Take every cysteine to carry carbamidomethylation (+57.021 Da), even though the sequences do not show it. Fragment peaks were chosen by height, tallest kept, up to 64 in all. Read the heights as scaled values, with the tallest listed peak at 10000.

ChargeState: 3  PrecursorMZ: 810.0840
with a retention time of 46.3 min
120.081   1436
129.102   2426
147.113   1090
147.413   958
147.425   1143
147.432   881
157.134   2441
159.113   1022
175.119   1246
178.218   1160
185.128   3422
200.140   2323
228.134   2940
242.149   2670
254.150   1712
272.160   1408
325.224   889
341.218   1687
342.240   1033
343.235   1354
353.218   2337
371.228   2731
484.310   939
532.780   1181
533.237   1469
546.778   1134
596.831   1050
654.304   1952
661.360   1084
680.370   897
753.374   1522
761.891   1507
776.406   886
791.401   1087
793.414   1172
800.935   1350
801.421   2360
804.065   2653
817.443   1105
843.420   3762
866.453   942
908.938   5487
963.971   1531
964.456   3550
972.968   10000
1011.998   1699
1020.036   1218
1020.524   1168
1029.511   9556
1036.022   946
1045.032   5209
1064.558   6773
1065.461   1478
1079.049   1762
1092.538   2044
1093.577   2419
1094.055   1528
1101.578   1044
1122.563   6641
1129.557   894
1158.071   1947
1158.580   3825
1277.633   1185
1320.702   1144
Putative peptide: IASVIQMYSDQKPTLVFCATR (prob. 99%)
PTMs: only the fixed ones
Monoisotopic mass: 2427.2290 Da
Intensity explained: 63%
Backbone bonds with an ion: 15 of 20
Residues whose order the peaks leave open: S9-D10, P13-T14, F17-T20
What each peak is: 120.081: Imm-F; 157.134: a2; 175.119: y1; 185.128: b2; 242.149: internal-IQ; 254.150: b3-H2O; 272.160: b3; 341.218: internal-VIQ; 343.235: a4; 353.218: b4-H2O; 371.228: b4; 484.310: b5; 532.780: y9 2+; 596.831: y10 2+; 654.304: y5; 753.374: y6; 761.891: y13 2+; 843.420: y14 2+; 866.453: y7; 908.938: y15 2+; 963.971: y16-H2O 2+; 964.456: y16-NH3 2+; 972.968: y16 2+; 1029.511: y17 2+; 1064.558: y9; 1079.049: y18 2+; 1122.563: y19 2+; 1158.071: y20 2+; 1158.580: y20 2+ M+1; 1320.702: y11

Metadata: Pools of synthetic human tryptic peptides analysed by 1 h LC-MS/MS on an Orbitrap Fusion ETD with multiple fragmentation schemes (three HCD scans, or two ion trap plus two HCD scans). Fragmented by HCD. The peptides are synthetic standards.